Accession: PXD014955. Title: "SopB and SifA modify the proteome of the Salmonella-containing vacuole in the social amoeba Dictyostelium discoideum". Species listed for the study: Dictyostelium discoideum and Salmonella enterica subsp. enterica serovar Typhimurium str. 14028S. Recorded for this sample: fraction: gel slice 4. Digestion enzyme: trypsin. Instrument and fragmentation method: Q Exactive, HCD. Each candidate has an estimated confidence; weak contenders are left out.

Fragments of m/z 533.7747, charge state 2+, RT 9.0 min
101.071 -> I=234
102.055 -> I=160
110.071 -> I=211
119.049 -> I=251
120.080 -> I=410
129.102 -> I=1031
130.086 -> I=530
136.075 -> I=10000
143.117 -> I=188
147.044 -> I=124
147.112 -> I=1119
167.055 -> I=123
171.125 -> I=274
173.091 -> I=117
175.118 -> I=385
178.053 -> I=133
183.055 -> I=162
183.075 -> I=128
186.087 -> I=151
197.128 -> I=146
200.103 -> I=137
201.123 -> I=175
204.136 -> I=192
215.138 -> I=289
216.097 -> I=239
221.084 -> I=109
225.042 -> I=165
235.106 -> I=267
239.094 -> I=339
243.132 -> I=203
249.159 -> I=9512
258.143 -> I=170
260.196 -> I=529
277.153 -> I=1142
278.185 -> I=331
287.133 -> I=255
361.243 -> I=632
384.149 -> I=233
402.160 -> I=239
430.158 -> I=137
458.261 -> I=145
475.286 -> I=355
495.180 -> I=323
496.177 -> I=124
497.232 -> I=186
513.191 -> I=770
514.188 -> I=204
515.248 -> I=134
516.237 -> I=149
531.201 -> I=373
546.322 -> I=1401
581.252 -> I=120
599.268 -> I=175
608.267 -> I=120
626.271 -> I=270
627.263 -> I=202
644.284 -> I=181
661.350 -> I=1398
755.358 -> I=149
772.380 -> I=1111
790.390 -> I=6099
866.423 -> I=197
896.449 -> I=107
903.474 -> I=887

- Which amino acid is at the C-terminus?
  Lysine, K.

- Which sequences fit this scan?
  YIEDANTLK 0.99

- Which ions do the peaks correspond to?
  y(1) 147.11, y(2) 260.20, y(3) 361.24, y(4) 475.29, y(5) 546.32, y(6) 661.35, y(7) 790.39, y(8) 903.47, b(2) 277.15, y(1)-18 129.10, y(1)-17 130.09, y(4)-17 458.26, y(7)-18 772.38, a(2) 249.16, int. AN 186.09, int. TL-18 197.13, int. TL 215.14, int. NT 216.10, int. IE 243.13, int. ANT 287.13, int. DANT 402.16, int. EDAN 430.16, imm(E) 102.06, imm(Y) 136.08

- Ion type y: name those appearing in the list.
  y1, y2, y3, y4, y5, y6, y7 and y8.

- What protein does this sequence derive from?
  Acyl-coenzyme A oxidase (DDB_G0276245, B0G110, Dictyostelium discoideum), residues 152 to 160 (shared; other genes: 1).